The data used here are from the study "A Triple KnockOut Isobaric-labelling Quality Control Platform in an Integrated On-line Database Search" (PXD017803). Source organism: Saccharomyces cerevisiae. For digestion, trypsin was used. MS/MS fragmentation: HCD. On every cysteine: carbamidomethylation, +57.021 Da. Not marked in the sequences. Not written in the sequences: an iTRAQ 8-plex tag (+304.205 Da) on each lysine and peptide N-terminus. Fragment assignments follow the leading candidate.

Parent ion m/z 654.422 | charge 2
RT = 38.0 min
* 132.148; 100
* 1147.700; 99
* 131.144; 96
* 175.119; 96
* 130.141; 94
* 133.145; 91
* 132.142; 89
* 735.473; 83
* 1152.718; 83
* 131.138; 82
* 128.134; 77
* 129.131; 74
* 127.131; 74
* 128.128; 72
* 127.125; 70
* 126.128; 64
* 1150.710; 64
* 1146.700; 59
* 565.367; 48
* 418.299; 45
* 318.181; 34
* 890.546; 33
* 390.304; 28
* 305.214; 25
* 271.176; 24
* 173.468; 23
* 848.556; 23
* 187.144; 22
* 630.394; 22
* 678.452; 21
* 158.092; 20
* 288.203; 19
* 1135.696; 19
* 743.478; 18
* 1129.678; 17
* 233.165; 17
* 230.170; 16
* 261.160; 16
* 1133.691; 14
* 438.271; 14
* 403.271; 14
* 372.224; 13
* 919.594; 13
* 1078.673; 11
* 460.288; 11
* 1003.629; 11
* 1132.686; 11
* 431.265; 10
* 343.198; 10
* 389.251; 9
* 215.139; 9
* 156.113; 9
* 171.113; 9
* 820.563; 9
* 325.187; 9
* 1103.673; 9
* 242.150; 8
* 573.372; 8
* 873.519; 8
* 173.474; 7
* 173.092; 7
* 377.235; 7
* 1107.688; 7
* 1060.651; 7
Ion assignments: 175.119 -> y1 +R; 288.203 -> y2 +L; 389.251 -> y3 +T; 460.288 -> y4 +A; 573.372 -> y5 +L; 630.394 -> y6 +G; 743.478 -> y7 +L; 890.546 -> y8 +F; 418.299 -> b1 +L; 565.367 -> b2 +F; 678.452 -> b3 +L; 735.473 -> b4 +G; 848.556 -> b5 +L; 919.594 -> b6 +A; 158.092 -> y1-NH3; 271.176 -> y2-NH3; 372.224 -> y3-NH3; 873.519 -> y8-NH3; 390.304 -> a1; 820.563 -> a5; 242.150 -> internal GLA; 318.181 -> internal FLG; 343.198 -> internal GLAT; 431.265 -> internal FLGL; 305.214 -> cleaved tag
What it could be:
#1 LFLGLATLR [near certain]
Monoisotopic mass: 1306.8280 Da; Protein: eIF-2-alpha kinase activator GCN1 (GCN1, P33892); Location: 885-893; Species: Saccharomyces cerevisiae; Precursor neutral mass: 1306.829 Da